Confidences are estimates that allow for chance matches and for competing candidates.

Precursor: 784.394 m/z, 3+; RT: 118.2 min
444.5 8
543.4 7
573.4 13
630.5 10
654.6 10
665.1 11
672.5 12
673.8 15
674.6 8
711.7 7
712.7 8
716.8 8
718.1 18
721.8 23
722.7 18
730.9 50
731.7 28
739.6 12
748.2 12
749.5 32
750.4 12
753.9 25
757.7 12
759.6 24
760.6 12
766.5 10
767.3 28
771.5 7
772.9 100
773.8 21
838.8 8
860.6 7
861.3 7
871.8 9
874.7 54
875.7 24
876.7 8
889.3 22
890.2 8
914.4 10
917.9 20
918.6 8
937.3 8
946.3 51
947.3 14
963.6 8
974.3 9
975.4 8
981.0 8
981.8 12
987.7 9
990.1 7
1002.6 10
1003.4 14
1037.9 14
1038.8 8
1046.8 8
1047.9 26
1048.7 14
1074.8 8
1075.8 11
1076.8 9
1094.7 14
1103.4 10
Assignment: EAFLNTEDKGD(cam)SLDSVEALIK
Probability correct: 0.45
Not ruled out: EAFLNTED(cam)KGDSLDSVEALIK (prob. 0.15)
Interpreted peaks (best match):
- y8, 874.7
- y17^2, 946.3
- y8+i, 875.7
- y7, 759.6
- y16^2, 889.3
- y5, 573.4
- b13^2, 739.6
- y6, 672.5
- y7+i, 760.6
- y18^2, 1002.6
- y9, 987.7
- y4, 444.5
- y10, 1074.8
- b19^2, 1046.8
- y15^2, 838.8
- y17-H2O^2, 937.3
- y13^2, 716.8
- b18^2, 990.1

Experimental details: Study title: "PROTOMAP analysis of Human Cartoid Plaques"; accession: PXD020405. organism=Homo sapiens. The sample: material: carotid atherosclerotic plaque tissue; clinical group: carotid atherosclerosis; method: SDS-PAGE in-gel tryptic digest, label-free LC-MS/MS; fraction: gel band 1. Enzymatic digestion was performed using trypsin. Peptide fragmentation: CID. Fragments were measured at unit resolution, so match them within 0.5 m/z.